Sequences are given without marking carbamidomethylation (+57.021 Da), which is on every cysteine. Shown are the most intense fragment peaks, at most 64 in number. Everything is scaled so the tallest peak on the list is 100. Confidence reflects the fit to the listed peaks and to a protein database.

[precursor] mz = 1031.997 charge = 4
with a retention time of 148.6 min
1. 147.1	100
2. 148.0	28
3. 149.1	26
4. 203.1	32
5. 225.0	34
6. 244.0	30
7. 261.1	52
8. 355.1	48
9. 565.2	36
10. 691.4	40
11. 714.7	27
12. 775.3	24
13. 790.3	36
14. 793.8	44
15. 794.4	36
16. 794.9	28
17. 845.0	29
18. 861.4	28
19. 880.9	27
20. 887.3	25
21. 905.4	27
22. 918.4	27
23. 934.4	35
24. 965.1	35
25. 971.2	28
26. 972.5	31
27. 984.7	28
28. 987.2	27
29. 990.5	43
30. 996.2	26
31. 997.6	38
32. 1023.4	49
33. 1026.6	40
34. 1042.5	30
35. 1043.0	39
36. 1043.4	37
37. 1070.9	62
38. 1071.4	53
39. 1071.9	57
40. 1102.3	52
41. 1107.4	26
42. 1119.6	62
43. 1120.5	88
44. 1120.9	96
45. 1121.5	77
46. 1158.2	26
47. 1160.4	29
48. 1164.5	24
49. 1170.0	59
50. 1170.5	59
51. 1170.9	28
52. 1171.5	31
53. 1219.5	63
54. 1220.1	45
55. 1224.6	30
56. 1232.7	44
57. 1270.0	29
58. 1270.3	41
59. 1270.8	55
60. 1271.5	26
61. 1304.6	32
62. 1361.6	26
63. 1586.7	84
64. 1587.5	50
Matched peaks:
147.1: y1+
225.0: b2+
261.1: y2+
565.2: b5+
691.4: y6+
714.7: b19+++
775.3: b7+
790.3: y7+
861.4: y8+
990.5: y9+
1042.5: b18++
1070.9: b19++ or y20++
1119.6: y10+ or b10+
1120.9: b20++
1170.0: b21++
1219.5: b22++
1232.7: y11+
1270.3: b23++
1586.7: y14+
Best candidate: SHPQDPIDTKDFEQECGVGVVVTPEQIEEAVESTINK (fairly high)
Modified residues: only the fixed ones; Theoretical neutral mass: 4123.9532 Da; Share of listed intensity explained: 37%; Bonds covered: 16 of 36; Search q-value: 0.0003; Organism: Mus musculus; Neutral mass: 4123.959 Da

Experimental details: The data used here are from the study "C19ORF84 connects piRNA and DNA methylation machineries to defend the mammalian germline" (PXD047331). organism=Mus musculus. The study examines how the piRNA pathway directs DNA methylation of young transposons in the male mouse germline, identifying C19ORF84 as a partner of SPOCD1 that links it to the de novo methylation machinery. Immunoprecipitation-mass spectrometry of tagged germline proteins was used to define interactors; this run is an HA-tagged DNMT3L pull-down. Protein cleavage by trypsin. Recorded with HCD fragmentation (instrument: Orbitrap Fusion Lumos). Expect fragment mass errors of up to 0.5 m/z.